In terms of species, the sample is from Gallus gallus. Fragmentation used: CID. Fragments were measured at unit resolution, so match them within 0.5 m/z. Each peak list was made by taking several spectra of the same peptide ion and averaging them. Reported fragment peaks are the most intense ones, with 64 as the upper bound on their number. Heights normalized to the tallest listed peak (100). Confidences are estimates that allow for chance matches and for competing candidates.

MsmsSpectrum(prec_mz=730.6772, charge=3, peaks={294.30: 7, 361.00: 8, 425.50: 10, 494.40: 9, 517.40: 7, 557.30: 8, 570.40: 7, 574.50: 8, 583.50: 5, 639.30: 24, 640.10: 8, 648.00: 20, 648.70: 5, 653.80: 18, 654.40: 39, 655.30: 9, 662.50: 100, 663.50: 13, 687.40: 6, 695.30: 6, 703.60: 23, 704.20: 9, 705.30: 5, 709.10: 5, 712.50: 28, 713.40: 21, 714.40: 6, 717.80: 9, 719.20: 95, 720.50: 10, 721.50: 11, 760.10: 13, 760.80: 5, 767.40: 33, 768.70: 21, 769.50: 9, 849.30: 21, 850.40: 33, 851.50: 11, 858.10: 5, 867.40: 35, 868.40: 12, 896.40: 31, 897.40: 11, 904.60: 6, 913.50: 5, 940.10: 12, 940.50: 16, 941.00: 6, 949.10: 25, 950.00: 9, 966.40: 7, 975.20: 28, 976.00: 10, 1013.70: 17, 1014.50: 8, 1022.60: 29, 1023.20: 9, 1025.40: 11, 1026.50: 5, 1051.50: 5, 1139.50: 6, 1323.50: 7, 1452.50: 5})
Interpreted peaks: 294.30 -> y_2 | 654.40 -> y_5 | 767.40 -> y_6 | 896.40 -> y_7 | 1025.40 -> y_8 | 1139.50 -> y_9 | 570.40 -> y_9^2+ | 1323.50 -> y_11 | 662.50 -> y_11^2+ | 1452.50 -> y_12 | 858.10 -> y_14^2+ | 975.20 -> y_16^2+ | 639.30 -> b_5 | 867.40 -> b_7 | 1051.50 -> b_9 | 583.50 -> b_10^2+ | 648.00 -> b_11^2+ | 712.50 -> b_12^2+ | 768.70 -> b_13^2+ | 913.50 -> b_15^2+ | 949.10 -> b_16^2+ | 717.80 -> y_12-18^2+ | 850.40 -> b_7-17 | 517.40 -> b_9-18^2+ | 574.50 -> b_10-18^2+ | 904.60 -> b_15-18^2+ | 940.10 -> b_16-18^2+ | 1022.60 -> b_17^2+ or y_17-18^2+ | 655.30 -> y_5 isotope | 851.50 -> b_7-17 isotope | 868.40 -> b_7 isotope | 897.40 -> y_7 isotope | 1026.50 -> y_8 isotope
Likeliest peptide: QLPHYVEPSNEELC[Carbamidomethyl]EAFK (99%)
Molecular formula: C97H144N24O32S; Bond coverage: 12 of 17; Order taken from the database: Q1-L2, P3-H4, P8-S9, C14-E15, F17-K18